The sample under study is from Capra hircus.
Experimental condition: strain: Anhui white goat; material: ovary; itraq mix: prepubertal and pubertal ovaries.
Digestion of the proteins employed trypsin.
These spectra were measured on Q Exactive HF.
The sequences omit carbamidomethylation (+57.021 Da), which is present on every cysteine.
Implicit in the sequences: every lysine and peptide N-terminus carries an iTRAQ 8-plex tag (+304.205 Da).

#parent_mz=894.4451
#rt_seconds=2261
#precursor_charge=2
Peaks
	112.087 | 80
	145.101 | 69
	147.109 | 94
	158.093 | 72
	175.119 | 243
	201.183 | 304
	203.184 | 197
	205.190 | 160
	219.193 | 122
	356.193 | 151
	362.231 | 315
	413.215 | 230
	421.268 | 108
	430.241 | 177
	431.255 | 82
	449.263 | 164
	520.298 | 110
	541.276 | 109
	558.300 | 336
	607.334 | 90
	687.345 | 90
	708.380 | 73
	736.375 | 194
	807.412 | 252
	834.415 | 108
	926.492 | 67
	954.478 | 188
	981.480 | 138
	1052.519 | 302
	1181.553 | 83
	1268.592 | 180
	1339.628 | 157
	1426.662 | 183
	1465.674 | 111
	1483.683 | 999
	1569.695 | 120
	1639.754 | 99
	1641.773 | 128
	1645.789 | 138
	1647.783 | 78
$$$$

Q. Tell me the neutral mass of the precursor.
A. Mass (neutral) 1786.876 Da, computed as (m/z − 1.00728) × 2.

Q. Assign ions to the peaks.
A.
- 175.119: y1 +R
- 430.241: y4 +GPT
- 558.300: y5 +Q
- 687.345: y6 +E
- 834.415: y7 +F
- 981.480: y8 +F
- 1052.519: y9 +A
- 1181.553: y10 +E
- 1268.592: y11 +S
- 1339.628: y12 +A
- 1426.662: y13 +S
- 362.231: b1 +G
- 449.263: b2 +S
- 520.298: b3 +A
- 607.334: b4 +S
- 736.375: b5 +E
- 807.412: b6 +A
- 954.478: b7 +F
- 158.093: y1-NH3
- 356.193: y3-NH3
- 413.215: y4-NH3
- 541.276: y5-NH3
- 431.255: b2-H2O
- 421.268: a2
- 708.380: a5
- 926.492: a7
- 112.087: imm(R-NH3)

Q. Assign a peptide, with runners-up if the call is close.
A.
- GSASEAFFEQGPTR (prob. 99%)

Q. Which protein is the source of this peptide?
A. Ceruloplasmin (CP, A0A452EK60), residues 402 to 415 (shared; other genes: 6).

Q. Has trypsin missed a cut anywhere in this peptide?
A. No missed sites.

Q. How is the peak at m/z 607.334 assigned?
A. m/z: 607.334 | Ion: b4 | Description: the first 4 residues (GSAS), charge 1+

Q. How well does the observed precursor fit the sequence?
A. By calculation the m/z is 894.4469, which means an error of -2.0 ppm.